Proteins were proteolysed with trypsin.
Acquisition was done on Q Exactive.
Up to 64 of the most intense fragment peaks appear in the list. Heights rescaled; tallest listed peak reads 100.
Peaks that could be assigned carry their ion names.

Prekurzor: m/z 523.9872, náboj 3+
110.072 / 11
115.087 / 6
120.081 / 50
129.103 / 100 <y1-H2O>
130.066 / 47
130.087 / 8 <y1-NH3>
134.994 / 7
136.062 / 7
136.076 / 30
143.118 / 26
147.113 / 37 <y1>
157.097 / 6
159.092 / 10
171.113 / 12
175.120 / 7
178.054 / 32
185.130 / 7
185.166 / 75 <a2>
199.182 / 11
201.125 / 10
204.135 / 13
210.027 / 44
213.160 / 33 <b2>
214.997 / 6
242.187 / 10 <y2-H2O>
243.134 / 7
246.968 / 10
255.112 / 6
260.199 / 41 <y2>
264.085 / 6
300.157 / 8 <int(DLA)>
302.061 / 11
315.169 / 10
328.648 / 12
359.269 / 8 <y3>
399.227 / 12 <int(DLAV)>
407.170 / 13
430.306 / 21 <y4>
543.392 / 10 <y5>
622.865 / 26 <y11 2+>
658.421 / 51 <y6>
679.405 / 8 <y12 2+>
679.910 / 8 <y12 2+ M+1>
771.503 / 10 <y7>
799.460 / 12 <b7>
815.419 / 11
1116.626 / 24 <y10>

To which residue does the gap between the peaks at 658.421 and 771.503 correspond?
The separation is 113.082, consistent with leucine or isoleucine (L/I) at residue mass 113.084.

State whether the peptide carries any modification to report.
No modifications to list.

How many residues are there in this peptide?
Peptide length = 14 residues.

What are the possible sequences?
VLLKDETLDLAVLK
Chance of being right: 99%

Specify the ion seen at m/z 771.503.
The ion y7 accounts for m/z 771.503: the last 7 residues (LDLAVLK), charge 1+.

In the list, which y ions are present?
y1, y2, y3, y4, y5, y6, y7, y10, y11 and y12.

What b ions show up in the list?
b2 and b7.